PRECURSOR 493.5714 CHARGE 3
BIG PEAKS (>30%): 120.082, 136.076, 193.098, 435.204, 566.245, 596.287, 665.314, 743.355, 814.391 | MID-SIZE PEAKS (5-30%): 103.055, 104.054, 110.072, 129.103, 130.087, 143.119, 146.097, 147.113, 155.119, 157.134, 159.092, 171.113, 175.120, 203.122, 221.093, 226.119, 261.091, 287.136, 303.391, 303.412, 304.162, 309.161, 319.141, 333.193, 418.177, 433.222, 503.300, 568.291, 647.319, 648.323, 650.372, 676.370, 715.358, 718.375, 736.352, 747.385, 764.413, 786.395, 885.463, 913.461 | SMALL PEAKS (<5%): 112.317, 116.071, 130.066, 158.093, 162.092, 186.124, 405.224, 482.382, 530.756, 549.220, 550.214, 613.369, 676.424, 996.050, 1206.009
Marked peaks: y1 +R (175.120), y2 +E (304.162), y3 +M (435.204), y4 +M (566.245), y5 +V (665.314), y6 +A (736.352), b3 +REF (433.222), b4 +Y (596.287), b5 +F (743.355), b6 +A (814.391), b7 +V (913.461), y1-NH3 (158.093), y2-NH3 (287.136), y3-NH3 (418.177), y4-NH3 (549.220), a3 (405.224), a4 (568.291), a5 (715.358), a6 (786.395), a7 (885.463), int(AV-CO) (143.119), int(AV) (171.113), int(ME) (261.091), M immonium (104.054), F immonium (120.082), Y immonium (136.076)
Proposed sequence: REFYFAVMMER [99%]
Modified residues: none
Theoretical neutral mass: 1477.6846 Da
Precursor error: +5.2 ppm
Neutral mass: 1477.692 Da

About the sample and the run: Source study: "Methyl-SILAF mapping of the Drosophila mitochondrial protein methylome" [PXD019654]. organism=Drosophila melanogaster. Proteolysis: trypsin. Fragmentation method: HCD.